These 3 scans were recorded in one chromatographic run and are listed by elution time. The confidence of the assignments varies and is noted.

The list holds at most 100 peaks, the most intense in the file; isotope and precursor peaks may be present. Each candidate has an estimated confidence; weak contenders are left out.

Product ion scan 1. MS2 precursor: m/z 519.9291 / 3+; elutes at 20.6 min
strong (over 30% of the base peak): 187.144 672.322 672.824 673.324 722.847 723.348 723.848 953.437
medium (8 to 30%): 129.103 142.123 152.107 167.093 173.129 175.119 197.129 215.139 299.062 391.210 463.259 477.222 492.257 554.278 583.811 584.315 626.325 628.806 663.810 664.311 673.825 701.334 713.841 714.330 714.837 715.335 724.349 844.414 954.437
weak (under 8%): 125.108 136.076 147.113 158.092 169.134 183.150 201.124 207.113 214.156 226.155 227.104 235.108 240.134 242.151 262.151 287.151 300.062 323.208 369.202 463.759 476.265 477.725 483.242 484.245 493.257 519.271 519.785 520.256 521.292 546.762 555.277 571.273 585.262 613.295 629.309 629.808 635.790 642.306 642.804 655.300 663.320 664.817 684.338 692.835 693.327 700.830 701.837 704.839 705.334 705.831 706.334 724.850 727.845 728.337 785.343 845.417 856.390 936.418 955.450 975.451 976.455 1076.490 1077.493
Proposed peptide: LTSFRPAAC[Carbamidomethyl]ANH[Carbamidomethyl]R (prob. 0.90)
Modifications: carbamidomethylation on C9 and carbamidomethylation on H12
Chemical formula: C65H104N24O19S
Share of listed intensity explained: 67%
Observed mass: 1556.765 Da
Order not fixed by the main ion series: F4-R5, A8-C9
Assignments: 158.092 y1-NH3 | 175.119 y1 | 187.144 a2 | 197.129 b2-H2O | 207.113 internal SF-CO | 215.139 b2 | 235.108 internal SF | 240.134 internal PAA | 369.202 y2 | 391.210 internal SFR | 477.222 y8^2 | 477.725 y8^2 iso1 | 483.242 y3 | 484.245 y3 iso1 | 492.257 internal TSFR | 493.257 internal TSFR iso1 | 546.762 y9-NH3^2 | 554.278 y4 | 628.806 y10^2 | 629.309 y10^2 iso1 | 629.808 y10^2 iso2 | 663.320 y11-H2O^2 | 663.810 y11-NH3^2 | 664.311 y11-NH3^2 iso1 | 664.817 y11-NH3^2 iso2 | 672.322 y11^2 | 672.824 y11^2 iso1 | 673.324 y11^2 iso2 | 673.825 y11^2 iso3 | 713.841 y12-H2O^2 | 714.330 y12-NH3^2 | 714.837 y12-NH3^2 iso1 | 715.335 y12-NH3^2 iso2 | 722.847 y12^2 | 723.348 y12^2 iso1 | 723.848 y12^2 iso2 | 724.349 y12^2 iso3 | 785.343 y6 | 856.390 y7 | 936.418 y8-NH3 | 953.437 y8 | 954.437 y8 iso1

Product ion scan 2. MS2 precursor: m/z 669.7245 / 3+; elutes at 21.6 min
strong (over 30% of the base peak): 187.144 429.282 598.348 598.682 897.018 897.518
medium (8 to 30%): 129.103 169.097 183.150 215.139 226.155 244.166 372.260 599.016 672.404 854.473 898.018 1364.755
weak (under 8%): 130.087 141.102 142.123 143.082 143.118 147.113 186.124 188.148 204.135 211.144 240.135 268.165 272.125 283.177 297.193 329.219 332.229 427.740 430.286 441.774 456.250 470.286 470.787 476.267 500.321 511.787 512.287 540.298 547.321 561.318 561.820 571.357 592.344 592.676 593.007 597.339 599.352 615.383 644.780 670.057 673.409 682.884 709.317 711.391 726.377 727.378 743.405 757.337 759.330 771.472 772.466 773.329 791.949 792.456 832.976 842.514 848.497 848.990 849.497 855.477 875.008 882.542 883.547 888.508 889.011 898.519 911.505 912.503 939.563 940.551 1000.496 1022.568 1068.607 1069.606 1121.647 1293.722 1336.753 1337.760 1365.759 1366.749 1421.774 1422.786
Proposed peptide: no peptide assigned
Observed mass: 2006.152 Da

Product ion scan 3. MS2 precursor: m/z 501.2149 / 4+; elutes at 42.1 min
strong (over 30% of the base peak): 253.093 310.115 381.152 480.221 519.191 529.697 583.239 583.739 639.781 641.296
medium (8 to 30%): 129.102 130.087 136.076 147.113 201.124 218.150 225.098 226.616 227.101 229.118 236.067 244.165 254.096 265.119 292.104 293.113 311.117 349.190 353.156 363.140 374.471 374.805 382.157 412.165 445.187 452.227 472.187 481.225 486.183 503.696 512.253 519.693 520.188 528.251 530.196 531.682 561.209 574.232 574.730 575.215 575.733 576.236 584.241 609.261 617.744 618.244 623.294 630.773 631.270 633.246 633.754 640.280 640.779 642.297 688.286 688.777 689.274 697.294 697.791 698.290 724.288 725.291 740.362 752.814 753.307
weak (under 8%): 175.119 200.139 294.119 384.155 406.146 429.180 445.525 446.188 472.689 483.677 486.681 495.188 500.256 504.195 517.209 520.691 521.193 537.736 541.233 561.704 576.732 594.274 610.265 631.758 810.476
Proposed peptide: none found
Observed mass: 2000.830 Da

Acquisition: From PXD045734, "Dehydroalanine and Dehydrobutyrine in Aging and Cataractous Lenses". Sample from Homo sapiens. The study quantifies dehydroalanine and dehydrobutyrine modifications on human lens proteins as a function of donor age and age-related nuclear cataract. Lenses from donors of different age groups, with or without cataract, were dissected into regions and fractionated by solubility before label-free proteomics. The sample: material: lens fiber cells; extract: urea-insoluble fraction. Digested with trypsin. Mass spectrometer: Q Exactive. Fragmentation method: HCD.